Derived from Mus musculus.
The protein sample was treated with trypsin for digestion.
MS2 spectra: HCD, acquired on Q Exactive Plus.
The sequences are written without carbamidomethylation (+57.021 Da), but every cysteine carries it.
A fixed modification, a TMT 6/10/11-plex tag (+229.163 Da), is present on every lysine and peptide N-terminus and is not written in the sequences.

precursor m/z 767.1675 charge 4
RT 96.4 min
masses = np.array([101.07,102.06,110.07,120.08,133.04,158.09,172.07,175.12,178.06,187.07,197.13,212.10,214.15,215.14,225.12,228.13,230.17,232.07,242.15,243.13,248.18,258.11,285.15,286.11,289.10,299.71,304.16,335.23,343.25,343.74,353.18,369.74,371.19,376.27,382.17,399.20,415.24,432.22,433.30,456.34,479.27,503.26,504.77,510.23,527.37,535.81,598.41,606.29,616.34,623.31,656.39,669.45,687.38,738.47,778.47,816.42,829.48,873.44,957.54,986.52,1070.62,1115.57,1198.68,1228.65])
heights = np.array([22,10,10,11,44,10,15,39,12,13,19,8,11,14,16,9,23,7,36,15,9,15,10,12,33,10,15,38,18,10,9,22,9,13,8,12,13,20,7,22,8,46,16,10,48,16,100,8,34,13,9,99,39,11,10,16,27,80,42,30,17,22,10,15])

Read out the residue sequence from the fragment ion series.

The neutral mass calculated from the precursor m/z 767.1675 and charge 4+ is 3064.641 Da.

y fragments, read from the C-terminus, starting with one water and one proton (19.018):
y1 175.12: +156.10 = R
y2 304.16: +129.04 = E
y3 432.22: +128.06 = Q
y4 503.26: +71.04 = A
y5 616.34: +113.08 = L/I
y6 687.38: +71.04 = A
y7 816.42: +129.04 = E
y8 873.44: +57.02 = G
y9 986.52: +113.08 = L/I
y10 1115.57: +129.05 = E
y11 1228.65: +113.08 = L/I
Between the last y ion and the whole peptide (MH+): 1837.00 = an unread stretch

In the b series, reading runs from the N-terminus and begins at a proton (1.007):
b1 343.25: +342.24 = L/I with the terminal +229.16
b2 456.34: +113.09 = L/I
b3 527.37: +71.03 = A
b4 598.41: +71.04 = A
b5 669.45: +71.04 = A
b6 829.48: +160.03 = C(+57.02)
b7 957.54: +128.06 = Q
b8 1070.62: +113.08 = L/I
b9 1198.68: +128.06 = Q

The complement of y 1228.65 lies 639.33 from b 1198.68: an unread stretch

Partial sequence: LLAAACQLQ[gap 639.33]LELGEALAQER. Each L may be isoleucine.

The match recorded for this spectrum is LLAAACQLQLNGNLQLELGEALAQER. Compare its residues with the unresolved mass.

639.33 Da is LNGNLQ, whose residues add up to 639.334.
Calculated mass 3064.654 Da; observed 3064.641 Da.

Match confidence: very high, 99%
Assignments: y1+ = 175.12, y2+ = 304.16, y3+ = 432.22, y4+ = 503.26, y5+ = 616.34, y6+ = 687.38, y7+ = 816.42, y8+ = 873.44, y9+ = 986.52, y10+ = 1115.57, y11+ = 1228.65, b1+ = 343.25, b2+ = 456.34, b3+ = 527.37, b4+ = 598.41, b5+ = 669.45, b6+ = 829.48, b7+ = 957.54, b8+ = 1070.62, b9+ = 1198.68, y1-NH3+ = 158.09, internal NG = 172.07, internal GE = 187.07, internal QL-CO = 214.15, internal LE-CO = 215.14, internal LE-H2O = 225.12, internal LN = 228.13, internal AC = 232.07, internal QL = 242.15, internal LE = 243.13, internal QE = 258.11, internal LNG = 285.15, internal NGN = 286.11, internal CQ = 289.10, internal QLE-H2O = 353.18, internal QLE = 371.19, internal LNGN = 399.20, Imm-Q = 101.07, Imm-E = 102.06, Imm-C(cam) = 133.04, whole tag = 230.17